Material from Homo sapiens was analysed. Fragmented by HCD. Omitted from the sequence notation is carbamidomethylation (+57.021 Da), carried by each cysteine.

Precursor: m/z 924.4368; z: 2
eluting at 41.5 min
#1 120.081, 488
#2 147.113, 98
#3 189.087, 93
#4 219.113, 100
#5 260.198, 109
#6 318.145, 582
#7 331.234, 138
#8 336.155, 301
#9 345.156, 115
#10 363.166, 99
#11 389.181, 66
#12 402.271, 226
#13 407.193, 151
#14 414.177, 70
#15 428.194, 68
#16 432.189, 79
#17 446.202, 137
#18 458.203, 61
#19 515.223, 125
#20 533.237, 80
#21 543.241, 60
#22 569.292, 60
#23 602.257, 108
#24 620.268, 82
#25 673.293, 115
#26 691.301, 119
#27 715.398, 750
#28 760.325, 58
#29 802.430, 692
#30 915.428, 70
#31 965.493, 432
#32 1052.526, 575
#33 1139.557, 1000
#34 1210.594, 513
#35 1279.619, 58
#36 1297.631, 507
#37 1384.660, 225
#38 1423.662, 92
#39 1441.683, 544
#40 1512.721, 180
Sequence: TSFAGSSASSYSPSEAALK - 0.99
Molecular formula: C79H122N20O31 | Calculated mass: 1846.8585 Da | From protein: Mucin-20 (MUC20, Q8N307) | Measured neutral mass: 1846.859 Da | Order not fixed by the main ion series: T1-S2, P13-E15
Peak annotations:
F immonium: 120.081
y(1): 147.113
b(2): 189.087
int FA: 219.113
y(2): 260.198
b(3)-H2O: 318.145
y(3): 331.234
b(3): 336.155
int SFAG: 363.166
b(4)-H2O: 389.181
y(4): 402.271
b(4): 407.193
b(5)-H2O: 446.202
b(6)-H2O: 533.237
int PSEAAL: 569.292
b(7)-H2O: 620.268
b(8)-H2O: 691.301
y(7): 715.398
y(8): 802.430
parent-H2O^2+: 915.428
y(9): 965.493
y(10): 1052.526
y(11): 1139.557
y(12): 1210.594
y(13)-H2O: 1279.619
y(13): 1297.631
y(14): 1384.660
y(15)-H2O: 1423.662
y(15): 1441.683
y(16): 1512.721